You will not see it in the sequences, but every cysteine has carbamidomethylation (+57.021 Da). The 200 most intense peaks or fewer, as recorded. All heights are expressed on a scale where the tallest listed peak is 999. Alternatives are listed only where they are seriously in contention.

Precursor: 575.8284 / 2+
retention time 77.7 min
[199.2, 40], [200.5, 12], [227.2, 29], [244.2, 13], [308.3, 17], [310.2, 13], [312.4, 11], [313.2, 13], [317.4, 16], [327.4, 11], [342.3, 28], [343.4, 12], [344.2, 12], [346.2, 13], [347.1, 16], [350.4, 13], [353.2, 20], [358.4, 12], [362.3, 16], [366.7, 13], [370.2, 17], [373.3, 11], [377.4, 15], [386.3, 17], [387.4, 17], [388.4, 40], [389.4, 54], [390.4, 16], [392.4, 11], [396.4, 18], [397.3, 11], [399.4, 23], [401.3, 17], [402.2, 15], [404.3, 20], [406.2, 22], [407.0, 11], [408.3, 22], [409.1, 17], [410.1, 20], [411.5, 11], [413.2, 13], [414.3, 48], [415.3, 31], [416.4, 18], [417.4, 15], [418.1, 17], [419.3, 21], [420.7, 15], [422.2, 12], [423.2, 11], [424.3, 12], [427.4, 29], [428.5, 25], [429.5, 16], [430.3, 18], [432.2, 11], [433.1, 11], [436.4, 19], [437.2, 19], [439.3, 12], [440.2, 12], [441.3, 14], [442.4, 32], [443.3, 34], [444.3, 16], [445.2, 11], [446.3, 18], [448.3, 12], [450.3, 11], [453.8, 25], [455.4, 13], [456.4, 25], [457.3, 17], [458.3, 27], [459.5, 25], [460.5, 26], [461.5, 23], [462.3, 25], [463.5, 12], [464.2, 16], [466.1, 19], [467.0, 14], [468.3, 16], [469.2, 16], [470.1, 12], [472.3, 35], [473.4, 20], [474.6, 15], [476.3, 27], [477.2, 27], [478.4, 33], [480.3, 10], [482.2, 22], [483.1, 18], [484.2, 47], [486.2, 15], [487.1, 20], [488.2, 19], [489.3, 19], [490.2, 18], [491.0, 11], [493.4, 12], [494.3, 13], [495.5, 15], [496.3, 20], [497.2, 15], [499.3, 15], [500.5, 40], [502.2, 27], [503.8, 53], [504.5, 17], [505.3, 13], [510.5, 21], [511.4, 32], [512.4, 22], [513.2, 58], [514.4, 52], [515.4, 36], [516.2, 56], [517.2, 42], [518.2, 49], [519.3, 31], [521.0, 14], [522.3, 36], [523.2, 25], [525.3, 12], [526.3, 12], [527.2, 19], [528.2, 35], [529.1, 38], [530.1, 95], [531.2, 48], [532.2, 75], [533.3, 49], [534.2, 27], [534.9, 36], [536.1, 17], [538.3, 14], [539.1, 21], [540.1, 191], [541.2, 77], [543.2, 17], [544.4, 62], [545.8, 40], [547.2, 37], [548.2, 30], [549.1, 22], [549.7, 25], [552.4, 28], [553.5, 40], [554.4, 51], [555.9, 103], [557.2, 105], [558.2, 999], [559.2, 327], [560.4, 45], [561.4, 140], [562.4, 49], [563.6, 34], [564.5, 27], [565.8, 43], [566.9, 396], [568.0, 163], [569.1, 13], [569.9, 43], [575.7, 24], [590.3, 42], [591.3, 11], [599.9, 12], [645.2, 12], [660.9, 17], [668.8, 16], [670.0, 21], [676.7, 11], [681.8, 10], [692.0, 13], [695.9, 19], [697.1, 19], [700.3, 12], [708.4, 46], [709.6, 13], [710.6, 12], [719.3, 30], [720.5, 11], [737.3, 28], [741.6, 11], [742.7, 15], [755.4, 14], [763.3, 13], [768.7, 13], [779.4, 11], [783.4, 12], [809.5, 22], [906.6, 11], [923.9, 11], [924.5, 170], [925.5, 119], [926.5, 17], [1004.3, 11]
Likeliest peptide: IIDTFFPVAK
Assignment confidence: very strong, 98%
Modified residues: none | Calculated monoisotopic mass: 1149.6434 Da | Intensity explained: 16% | Bond coverage: 5 of 9 | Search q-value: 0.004 | Protein match: V-type ATP synthase alpha chain (atpA, O51121) | Position in protein: 221-230 | Organism: Borreliella burgdorferi | Precursor neutral mass: 1149.642 Da
Peak annotations: y_4 414.3, y_5 561.4, y_6 708.4, y_7 809.5, y_8 924.5, b_2 227.2, b_3 342.3, b_4 443.3, b_5 590.3, a_2 199.2, precursor-H2O++ 566.9, b_5 13C 591.3, y_8 13C 925.5

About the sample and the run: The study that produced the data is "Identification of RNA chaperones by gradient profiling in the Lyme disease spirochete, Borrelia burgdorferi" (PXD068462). Sample species: Borreliella burgdorferi. Gradient profiling of Borrelia burgdorferi lysate on a glycerol gradient to find RNA-binding proteins that co-sediment with small RNAs and nascent mRNAs. Proteins in each gradient fraction of one lysate were identified by label-free LC-MS/MS; candidate proteins were then tested for RNA chaperone activity in vitro. Recorded for this sample: run type: fraction series; strain: B31-5A4; material: cell lysate; medium: BSK-II medium; extract: glycerol gradient 10-40% fraction; fraction: fraction 4. The peptides result from digestion with trypsin. Note that the data were acquired on LTQ Orbitrap Velos with CID fragmentation. Fragment tolerance: 0.5 m/z.